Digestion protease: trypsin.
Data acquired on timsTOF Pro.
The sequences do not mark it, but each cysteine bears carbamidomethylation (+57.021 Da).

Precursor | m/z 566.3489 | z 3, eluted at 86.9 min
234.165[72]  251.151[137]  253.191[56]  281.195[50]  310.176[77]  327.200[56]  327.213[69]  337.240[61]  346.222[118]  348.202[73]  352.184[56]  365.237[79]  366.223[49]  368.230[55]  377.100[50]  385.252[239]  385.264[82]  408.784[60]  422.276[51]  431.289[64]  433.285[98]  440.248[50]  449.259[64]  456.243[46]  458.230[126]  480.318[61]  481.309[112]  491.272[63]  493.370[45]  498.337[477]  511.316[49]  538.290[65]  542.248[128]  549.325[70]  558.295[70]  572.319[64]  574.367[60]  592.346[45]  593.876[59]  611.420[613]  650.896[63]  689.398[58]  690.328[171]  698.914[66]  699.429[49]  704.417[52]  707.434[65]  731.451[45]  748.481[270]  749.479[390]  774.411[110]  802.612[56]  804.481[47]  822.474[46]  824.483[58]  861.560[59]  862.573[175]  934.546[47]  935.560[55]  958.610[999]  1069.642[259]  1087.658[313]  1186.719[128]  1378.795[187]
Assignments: y3 385.252 | y4 498.337 | y5 611.420 | y6 748.481 | y7 861.560 | y7^2 431.289 | y8 958.610 | y9 1087.658 | y10 1186.719 | y10^2 593.876 | y12^2 707.434 | b5 511.316 | y3-17 368.230 | y4-17 481.309 | y6-17 731.451 | y6-17^2 366.223 | y9-18 1069.642 | y12-17^2 698.914 | internal-LH 251.151 | internal-LVN 327.200 | internal-PLH 348.202 | internal-NLVE 456.243 | internal-PLHII 574.367
Sequence: ALVNLVEPLHIIPLR, 0.99
Mods: none; Theoretical neutral mass: 1696.0400 Da; Error: -8.9 ppm; Explained intensity: 56%; Protein match: Phospholipase B1, membrane-associated (A0A8C9ZD99); Precursor neutral mass: 1696.025 Da; Stretches of unproven order: A1-V3, N4-L5, P13-R15